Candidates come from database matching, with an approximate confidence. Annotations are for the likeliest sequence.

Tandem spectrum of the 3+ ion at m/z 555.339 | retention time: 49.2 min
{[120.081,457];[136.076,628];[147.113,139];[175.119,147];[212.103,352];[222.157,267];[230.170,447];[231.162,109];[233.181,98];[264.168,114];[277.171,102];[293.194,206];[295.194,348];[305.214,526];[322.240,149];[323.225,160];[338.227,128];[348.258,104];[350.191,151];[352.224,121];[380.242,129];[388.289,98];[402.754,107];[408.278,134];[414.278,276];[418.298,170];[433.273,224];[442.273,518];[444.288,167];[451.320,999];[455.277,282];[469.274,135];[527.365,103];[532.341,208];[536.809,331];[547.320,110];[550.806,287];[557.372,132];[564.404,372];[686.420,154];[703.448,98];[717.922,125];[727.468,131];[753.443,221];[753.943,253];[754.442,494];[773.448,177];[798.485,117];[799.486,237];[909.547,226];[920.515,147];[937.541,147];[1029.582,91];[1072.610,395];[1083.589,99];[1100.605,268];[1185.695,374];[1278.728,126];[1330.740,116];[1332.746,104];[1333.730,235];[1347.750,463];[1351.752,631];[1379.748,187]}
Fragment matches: imm. F at 120.08, imm. Y at 136.08, b1++ at 231.16, cleaved tag at 305.21, b3++ at 352.22, y1 at 451.32, b5++ at 469.27, b6++ at 550.81, b2-NH3 at 557.37, y2 at 564.40, b3-NH3 at 686.42, b3 at 703.45, y3 at 727.47, b4-NH3 at 773.45, a5 at 909.55, b5-NH3 at 920.52, b5 at 937.54, a6 at 1072.61, b6 at 1100.61
Best match: (+304.21)-RLESFYIK(+304.21), 0.99
PTMs: a TMTpro tag on the N-terminus and a TMTpro tag on K8 | Elemental formula: C66[13C]14H128N14[15N]4O19 | Theoretical neutral mass: 1662.9954 Da | Explained intensity: 36% | Cleavages seen: 5 of 7 | Observed mass: 1662.995 Da | Order not shown by the fragments: L2-E3, S4-F5

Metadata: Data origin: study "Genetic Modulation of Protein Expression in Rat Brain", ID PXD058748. The sample originates from Rattus norvegicus. Recorded for this sample: material: whole brain. The proteins were cleaved with trypsin. Which instrument and fragmentation? Orbitrap Fusion and HCD.